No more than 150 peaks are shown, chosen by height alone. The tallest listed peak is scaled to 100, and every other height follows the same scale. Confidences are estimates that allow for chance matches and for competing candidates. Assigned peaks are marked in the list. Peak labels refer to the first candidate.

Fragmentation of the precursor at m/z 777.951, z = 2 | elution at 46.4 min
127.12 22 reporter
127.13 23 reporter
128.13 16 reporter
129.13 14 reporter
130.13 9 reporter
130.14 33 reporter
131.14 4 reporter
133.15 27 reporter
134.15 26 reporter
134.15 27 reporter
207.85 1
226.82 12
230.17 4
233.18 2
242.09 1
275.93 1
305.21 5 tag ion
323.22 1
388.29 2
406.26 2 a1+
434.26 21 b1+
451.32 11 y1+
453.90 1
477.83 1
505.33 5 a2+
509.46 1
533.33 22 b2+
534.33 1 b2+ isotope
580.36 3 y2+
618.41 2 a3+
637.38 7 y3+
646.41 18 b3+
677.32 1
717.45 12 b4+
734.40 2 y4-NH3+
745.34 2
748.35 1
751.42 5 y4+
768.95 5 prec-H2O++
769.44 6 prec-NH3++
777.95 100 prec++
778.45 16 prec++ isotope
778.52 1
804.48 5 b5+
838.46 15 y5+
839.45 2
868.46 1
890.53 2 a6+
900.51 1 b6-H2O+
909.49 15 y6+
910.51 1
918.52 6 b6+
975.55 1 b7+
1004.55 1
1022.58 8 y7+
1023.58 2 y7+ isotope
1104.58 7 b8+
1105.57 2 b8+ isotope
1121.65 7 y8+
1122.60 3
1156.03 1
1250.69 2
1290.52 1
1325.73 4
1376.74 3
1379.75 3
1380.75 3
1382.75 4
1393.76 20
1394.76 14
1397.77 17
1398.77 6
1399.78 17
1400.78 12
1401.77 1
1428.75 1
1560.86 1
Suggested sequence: [+304.2071]-EVIASNGEK[+304.2071], very strong
Modified residues: a TMTpro tag on the N-terminus and a TMTpro tag on K9 | Monoisotopic mass: 1553.8910 Da | Share of listed intensity explained: 77% | Bonds covered: 8 of 8 | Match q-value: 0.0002 | Measured neutral mass: 1553.887 Da | Order not fixed by the main ion series: none

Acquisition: The digestion used trypsin. Spectra from Orbitrap Fusion Lumos.